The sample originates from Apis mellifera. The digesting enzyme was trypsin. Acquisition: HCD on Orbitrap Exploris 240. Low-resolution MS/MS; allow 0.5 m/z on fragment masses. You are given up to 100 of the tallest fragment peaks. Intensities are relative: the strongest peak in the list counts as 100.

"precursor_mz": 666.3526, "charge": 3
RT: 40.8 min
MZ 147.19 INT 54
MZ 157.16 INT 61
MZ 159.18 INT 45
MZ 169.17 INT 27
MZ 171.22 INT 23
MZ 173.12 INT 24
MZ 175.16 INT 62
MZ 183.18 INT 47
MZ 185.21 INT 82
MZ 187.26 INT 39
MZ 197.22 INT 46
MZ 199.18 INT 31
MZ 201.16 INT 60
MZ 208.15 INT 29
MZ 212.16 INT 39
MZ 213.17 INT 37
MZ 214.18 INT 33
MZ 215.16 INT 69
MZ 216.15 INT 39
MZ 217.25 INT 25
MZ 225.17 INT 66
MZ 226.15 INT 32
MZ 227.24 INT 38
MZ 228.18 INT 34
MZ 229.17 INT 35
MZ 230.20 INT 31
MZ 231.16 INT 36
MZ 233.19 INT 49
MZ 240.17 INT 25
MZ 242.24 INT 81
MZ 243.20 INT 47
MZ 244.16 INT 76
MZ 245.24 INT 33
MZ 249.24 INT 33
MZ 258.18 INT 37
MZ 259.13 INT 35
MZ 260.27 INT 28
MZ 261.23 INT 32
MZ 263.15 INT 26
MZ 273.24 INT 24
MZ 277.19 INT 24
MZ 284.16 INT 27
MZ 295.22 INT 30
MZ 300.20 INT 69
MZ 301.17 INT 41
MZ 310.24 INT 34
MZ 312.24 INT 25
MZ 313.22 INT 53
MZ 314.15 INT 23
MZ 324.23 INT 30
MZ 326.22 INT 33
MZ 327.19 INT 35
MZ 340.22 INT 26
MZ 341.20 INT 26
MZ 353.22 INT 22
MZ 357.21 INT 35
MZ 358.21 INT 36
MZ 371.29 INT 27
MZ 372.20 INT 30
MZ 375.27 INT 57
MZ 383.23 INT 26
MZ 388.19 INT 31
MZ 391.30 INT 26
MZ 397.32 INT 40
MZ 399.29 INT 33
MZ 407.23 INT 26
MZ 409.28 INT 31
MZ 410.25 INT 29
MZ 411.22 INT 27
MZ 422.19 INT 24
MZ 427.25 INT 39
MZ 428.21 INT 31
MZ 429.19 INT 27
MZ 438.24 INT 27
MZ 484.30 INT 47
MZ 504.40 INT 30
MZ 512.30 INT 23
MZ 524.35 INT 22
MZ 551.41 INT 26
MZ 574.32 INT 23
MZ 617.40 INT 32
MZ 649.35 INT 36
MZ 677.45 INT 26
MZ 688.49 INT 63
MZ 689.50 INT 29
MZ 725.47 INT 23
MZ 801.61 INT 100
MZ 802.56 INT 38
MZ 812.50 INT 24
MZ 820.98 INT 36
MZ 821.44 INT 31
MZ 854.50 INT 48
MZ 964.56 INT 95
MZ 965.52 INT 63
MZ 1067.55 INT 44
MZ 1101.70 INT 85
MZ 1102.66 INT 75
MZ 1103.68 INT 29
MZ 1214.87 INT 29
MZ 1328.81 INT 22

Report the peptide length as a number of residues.
Its length is 17 residues.

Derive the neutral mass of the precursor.
By the relation M = (m/z − 1.00728) × 3, M is 1996.036 Da.

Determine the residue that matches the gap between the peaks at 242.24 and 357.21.
They sit 114.97 apart, and that matches aspartate (D) (residue mass 115.03).

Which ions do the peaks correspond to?
y7 at 801.61, y8 at 964.56, y9 at 1101.70, b2 at 242.24, y9 M+1 at 1102.66, y6 at 688.49, y8 M+1 at 965.52, y1 at 175.16, y1-H2O at 157.16, y3 at 375.27, y7 M+1 at 802.56, y14++ at 820.98, b3 at 357.21, y5 at 617.40, y4 at 504.40, y10 at 1214.87, y6 M+1 at 689.50, y9++ or b5-NH3 at 551.41, b3-NH3 at 340.22, y11 at 1328.81

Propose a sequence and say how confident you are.
LQDPNTNLHYLALESLR
Probability correct: 99%

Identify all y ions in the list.
y1, y3, y4, y5, y6, y7, y8, y9, y10, y11 and y14.

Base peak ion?
m/z 801.61 is y7: the last 7 residues (LALESLR), charge 1+.

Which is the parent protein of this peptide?
26S proteasome non-ATPase regulatory subunit 2 (409475, A0A7M7RCJ6), residues 44 to 60.

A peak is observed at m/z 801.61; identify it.
It is y7 at m/z 801.61: the last 7 residues (LALESLR), charge 1+.